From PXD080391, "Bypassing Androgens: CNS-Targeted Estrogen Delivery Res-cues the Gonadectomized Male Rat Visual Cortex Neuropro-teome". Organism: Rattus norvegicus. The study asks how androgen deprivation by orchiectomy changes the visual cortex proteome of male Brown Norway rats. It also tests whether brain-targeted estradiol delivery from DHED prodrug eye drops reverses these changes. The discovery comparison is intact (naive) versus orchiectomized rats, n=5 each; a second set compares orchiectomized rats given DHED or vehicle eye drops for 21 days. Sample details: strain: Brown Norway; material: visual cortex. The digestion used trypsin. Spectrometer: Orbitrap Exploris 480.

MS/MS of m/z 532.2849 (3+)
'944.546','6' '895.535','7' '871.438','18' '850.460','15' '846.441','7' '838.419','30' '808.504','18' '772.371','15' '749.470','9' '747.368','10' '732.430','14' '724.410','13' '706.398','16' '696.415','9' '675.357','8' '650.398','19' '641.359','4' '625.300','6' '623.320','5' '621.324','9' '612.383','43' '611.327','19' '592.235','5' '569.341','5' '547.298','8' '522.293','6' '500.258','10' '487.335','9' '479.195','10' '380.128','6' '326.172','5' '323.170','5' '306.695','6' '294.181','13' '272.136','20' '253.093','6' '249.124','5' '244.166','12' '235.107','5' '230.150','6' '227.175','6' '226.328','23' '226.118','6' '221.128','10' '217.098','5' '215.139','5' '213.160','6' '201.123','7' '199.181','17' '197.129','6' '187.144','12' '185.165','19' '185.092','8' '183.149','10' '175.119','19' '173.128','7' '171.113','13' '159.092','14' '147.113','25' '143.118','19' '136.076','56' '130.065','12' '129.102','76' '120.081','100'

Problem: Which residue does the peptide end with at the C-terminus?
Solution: K, that is, lysine.

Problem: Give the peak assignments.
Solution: 147.113 [y1 +K], 294.181 [y2 +F], 197.129 [y3(2+) +V], 522.293 [y4 +E], 625.300 [y5 +C], 772.371 [y6 +F], 871.438 [y7 +V], 272.136 [b2 +RD], 611.327 [b5 +PNK], 724.410 [b6 +L], 129.102 [y1-H2O], 706.398 [b6-H2O], 696.415 [a6], 380.128 [int. FCE], 479.195 [int. VFCE], 120.081 [F immonium]

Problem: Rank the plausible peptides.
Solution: RDPNKLVFCEVFK, probability 0.99